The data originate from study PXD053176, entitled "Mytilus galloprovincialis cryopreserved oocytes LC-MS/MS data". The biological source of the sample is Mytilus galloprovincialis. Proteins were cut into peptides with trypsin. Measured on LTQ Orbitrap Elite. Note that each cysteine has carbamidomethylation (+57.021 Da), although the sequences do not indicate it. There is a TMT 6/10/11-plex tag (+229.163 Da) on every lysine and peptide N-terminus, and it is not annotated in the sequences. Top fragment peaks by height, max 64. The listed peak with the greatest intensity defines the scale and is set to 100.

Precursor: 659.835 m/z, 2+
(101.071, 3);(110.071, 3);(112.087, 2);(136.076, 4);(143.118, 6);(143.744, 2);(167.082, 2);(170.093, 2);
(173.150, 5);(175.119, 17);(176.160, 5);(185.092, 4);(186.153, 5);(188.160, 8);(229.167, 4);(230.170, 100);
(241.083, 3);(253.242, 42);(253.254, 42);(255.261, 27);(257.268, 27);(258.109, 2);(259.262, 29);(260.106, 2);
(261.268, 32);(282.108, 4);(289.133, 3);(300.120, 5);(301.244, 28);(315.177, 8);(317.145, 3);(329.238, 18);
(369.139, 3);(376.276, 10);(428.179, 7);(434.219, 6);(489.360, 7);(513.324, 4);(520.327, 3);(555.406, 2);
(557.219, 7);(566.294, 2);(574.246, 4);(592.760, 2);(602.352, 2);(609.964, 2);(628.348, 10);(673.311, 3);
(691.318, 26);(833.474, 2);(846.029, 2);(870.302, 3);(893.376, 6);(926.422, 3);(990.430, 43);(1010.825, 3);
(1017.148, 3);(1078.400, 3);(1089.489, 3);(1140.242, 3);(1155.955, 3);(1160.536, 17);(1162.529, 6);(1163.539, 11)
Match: VPSDQEQMR, near certain
Modified residues: only the fixed ones
Elemental formula: C51[13C]4H92N15[15N]O19S
Calculated mass: 1317.6550 Da
Share of listed intensity explained: 44%
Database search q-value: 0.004
Protein: Upf1 domain-containing protein (MGAL_10B036587, A0A8B6EBF9)
Precursor neutral mass: 1317.655 Da
Assignments:
- imm Q, 101.071
- imm R-17, 112.087
- y1, 175.119
- tag ion, 230.170
- internal PSD-18, 282.108
- y2-17, 289.133
- internal PSD, 300.120
- a1, 301.244
- b1, 329.238
- internal PSDQ, 428.179
- y3, 434.219
- b3, 513.324
- internal PSDQE, 557.219
- b4, 628.348
- y5-18, 673.311
- y5, 691.318
- y7, 893.376
- y8, 990.430